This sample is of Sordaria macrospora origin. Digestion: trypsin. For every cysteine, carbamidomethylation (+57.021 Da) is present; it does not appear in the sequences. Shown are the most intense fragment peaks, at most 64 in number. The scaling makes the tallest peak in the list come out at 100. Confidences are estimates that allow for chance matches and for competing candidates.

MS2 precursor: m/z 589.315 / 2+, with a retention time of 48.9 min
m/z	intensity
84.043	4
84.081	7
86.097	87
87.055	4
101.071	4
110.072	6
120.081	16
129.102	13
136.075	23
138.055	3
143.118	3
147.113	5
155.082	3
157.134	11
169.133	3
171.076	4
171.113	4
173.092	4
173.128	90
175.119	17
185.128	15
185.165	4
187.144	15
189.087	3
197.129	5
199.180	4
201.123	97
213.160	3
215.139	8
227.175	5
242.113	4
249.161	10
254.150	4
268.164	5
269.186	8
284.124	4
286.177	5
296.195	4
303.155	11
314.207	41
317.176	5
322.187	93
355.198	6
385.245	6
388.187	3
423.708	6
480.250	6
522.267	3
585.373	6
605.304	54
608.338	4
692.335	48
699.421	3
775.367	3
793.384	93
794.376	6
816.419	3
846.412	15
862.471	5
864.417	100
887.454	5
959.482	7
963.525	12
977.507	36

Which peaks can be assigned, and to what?
175.119: y1 +R, 322.187: y2 +F, 605.304: y5 +PAD, 303.155: y5^2+, 692.335: y6 +S, 793.384: y7 +T, 864.417: y8 +A, 977.507: y9 +L, 201.123: b2 +SL, 314.207: b3 +L, 385.245: b4 +A, 775.367: y7-18, 388.187: y7-18^2+, 846.412: y8-18, 423.708: y8-18^2+, 480.250: y9-18^2+, 296.195: b3-18, 173.128: a2, 155.082: internal AT-18, 157.134: internal LA-28, 171.076: internal TS-18, 173.092: internal AT, 185.128: internal LA, 189.087: internal TS, 199.180: internal LL-28, 227.175: internal LL, 268.164: internal LAT-18, 284.124: internal PAD, 286.177: internal LAT, 86.097: L/I immonium, 120.081: F immonium

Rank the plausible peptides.
SLLATSPADFR
Probability correct: 99%

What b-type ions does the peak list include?
b2, b3 and b4.

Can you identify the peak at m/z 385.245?
m/z 385.245 corresponds to b4, i.e. the first 4 residues (SLLA), charge 1+.

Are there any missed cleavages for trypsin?
None were missed.

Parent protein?
Heterokaryon incompatibility domain-containing protein (SMACR_00010, A0A8S8ZEI3), residues 320 to 330.